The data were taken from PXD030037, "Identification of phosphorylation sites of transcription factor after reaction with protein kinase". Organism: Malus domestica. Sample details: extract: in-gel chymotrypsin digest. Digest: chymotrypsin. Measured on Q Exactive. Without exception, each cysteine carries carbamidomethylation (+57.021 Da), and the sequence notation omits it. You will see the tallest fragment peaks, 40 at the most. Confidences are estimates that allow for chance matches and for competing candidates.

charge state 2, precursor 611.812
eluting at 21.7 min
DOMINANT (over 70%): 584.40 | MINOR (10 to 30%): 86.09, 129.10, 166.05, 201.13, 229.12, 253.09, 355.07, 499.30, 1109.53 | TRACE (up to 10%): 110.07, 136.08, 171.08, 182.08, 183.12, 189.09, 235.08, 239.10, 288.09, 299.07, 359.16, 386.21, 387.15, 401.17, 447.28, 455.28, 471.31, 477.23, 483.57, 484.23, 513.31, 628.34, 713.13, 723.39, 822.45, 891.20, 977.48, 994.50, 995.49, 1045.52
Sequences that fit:
1) IDGDVKLTQSM(+15.99)	99%
Chemical formula: C50H87N13O20S
Intensity explained: 31%
Bond coverage: 7 of 10
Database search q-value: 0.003
Organism: Schistosoma japonicum
Precursor neutral mass: 1221.609 Da
Peptide ends: one end was not made by the enzyme
Ion assignments: 166.05 [y1], 189.09 [y2-64], 201.13 [a2], 229.12 [b2], 235.08 [y2-18], 253.09 [y2], 288.09 [int(DGD)], 387.15 [int(DGDV)], 401.17 [b4], 628.34 [b6], 723.39 [y6], 822.45 [y7], 977.48 [y9-17], 994.50 [y9], 1109.53 [y10]